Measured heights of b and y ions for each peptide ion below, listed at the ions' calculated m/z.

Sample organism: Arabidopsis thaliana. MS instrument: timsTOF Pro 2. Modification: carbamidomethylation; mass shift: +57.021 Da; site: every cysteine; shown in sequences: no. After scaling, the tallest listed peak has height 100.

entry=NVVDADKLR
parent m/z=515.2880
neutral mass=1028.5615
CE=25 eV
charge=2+
Ion at 531.325, int. 22 = y4
Ion at 602.362, int. 81 = y5
Ion at 717.389, int. 66 = y6
Ion at 816.457, int. 100 = y7
Ion at 855.457, int. 36 = b8

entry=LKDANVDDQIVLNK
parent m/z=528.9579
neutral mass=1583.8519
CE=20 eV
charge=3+
Ion at 293.700, int. 100 = y5++
Ion at 374.240, int. 77 = y3
Ion at 415.243, int. 78 = y7++
Ion at 428.250, int. 62 = b4
Ion at 436.211, int. 30 = b8++
Ion at 473.308, int. 41 = y4
Ion at 500.241, int. 53 = b9++
Ion at 542.293, int. 45 = b5
Ion at 556.783, int. 92 = b10++
Ion at 586.392, int. 51 = y5
Ion at 606.317, int. 74 = b11++
Ion at 641.362, int. 38 = b6
Ion at 662.859, int. 52 = b12++
Ion at 714.451, int. 56 = y6
Ion at 736.391, int. 80 = y13++
Ion at 756.389, int. 28 = b7
Ion at 829.478, int. 67 = y7
Ion at 871.416, int. 12 = b8
Ion at 944.505, int. 37 = y8
Ion at 999.474, int. 59 = b9
Ion at 1112.558, int. 29 = b10

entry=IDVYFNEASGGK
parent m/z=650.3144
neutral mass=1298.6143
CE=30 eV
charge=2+
Ion at 229.118, int. 100 = b2
Ion at 328.187, int. 100 = b3
Ion at 348.188, int. 77 = y4
Ion at 548.267, int. 95 = y6
Ion at 662.310, int. 83 = y7
Ion at 809.379, int. 99 = y8
Ion at 972.442, int. 87 = y9
Ion at 1071.510, int. 50 = y10
Ion at 1186.537, int. 63 = y11

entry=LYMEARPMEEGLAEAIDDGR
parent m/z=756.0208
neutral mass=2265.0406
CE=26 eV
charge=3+
Ion at 408.195, int. 53 = b3
Ion at 423.701, int. 62 = y8++
Ion at 462.194, int. 60 = y4
Ion at 575.278, int. 67 = y5
Ion at 608.275, int. 35 = b5
Ion at 646.315, int. 35 = y6
Ion at 654.292, int. 100 = b11++
Ion at 703.317, int. 75 = y13++
Ion at 710.834, int. 61 = b12++
Ion at 746.352, int. 58 = b13++
Ion at 764.376, int. 54 = b6
Ion at 775.358, int. 96 = y7
Ion at 810.873, int. 64 = b14++
Ion at 846.392, int. 50 = b15++
Ion at 846.395, int. 64 = y8
Ion at 959.479, int. 49 = y9
Ion at 995.454, int. 64 = y18++
Ion at 1016.501, int. 48 = y10
Ion at 1145.543, int. 49 = y11
Ion at 1250.554, int. 21 = b10
Ion at 1307.576, int. 35 = b11

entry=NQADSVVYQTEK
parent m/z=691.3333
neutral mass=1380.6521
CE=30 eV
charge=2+
Ion at 314.146, int. 100 = b3
Ion at 505.262, int. 65 = y4
Ion at 615.273, int. 55 = b6
Ion at 668.325, int. 67 = y5
Ion at 714.342, int. 92 = b7
Ion at 767.393, int. 83 = y6
Ion at 866.462, int. 66 = y7
Ion at 953.494, int. 98 = y8
Ion at 1068.521, int. 98 = y9
Ion at 1139.558, int. 72 = y10
Ion at 1235.554, int. 52 = b11

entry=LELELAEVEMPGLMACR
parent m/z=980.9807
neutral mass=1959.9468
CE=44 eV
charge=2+
Ion at 356.218, int. 97 = b3
Ion at 485.261, int. 7 = b4
Ion at 598.345, int. 69 = b5
Ion at 650.311, int. 43 = y5
Ion at 669.382, int. 67 = b6
Ion at 798.424, int. 77 = b7
Ion at 804.385, int. 55 = y7
Ion at 897.493, int. 76 = b8
Ion at 935.426, int. 54 = y8
Ion at 1026.535, int. 58 = b9
Ion at 1064.469, int. 37 = y9
Ion at 1157.576, int. 56 = b10
Ion at 1163.537, int. 50 = y10
Ion at 1292.580, int. 37 = y11
Ion at 1363.617, int. 100 = y12
Ion at 1476.701, int. 28 = y13
Ion at 1605.743, int. 18 = y14

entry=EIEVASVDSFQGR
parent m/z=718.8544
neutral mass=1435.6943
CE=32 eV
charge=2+
Ion at 372.177, int. 79 = b3
Ion at 709.326, int. 100 = y6
Ion at 808.395, int. 78 = y7
Ion at 895.427, int. 48 = y8
Ion at 966.464, int. 59 = y9
Ion at 1194.575, int. 27 = y11

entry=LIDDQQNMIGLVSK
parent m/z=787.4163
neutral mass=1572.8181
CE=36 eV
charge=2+
Ion at 446.297, int. 100 = y4
Ion at 457.229, int. 74 = b4
Ion at 503.319, int. 88 = y5
Ion at 616.403, int. 65 = y6
Ion at 861.486, int. 47 = y8
Ion at 958.430, int. 36 = b8
Ion at 989.545, int. 15 = y9
Ion at 1232.630, int. 53 = y11

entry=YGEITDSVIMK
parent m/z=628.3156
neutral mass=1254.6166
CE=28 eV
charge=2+
Ion at 350.135, int. 75 = b3
Ion at 463.219, int. 80 = b4
Ion at 564.266, int. 28 = b5
Ion at 577.338, int. 77 = y5
Ion at 679.293, int. 42 = b6
Ion at 692.365, int. 59 = y6
Ion at 793.412, int. 68 = y7
Ion at 865.394, int. 25 = b8
Ion at 906.496, int. 80 = y8
Ion at 978.478, int. 70 = b9
Ion at 1035.539, int. 100 = y9
Ion at 1092.561, int. 54 = y10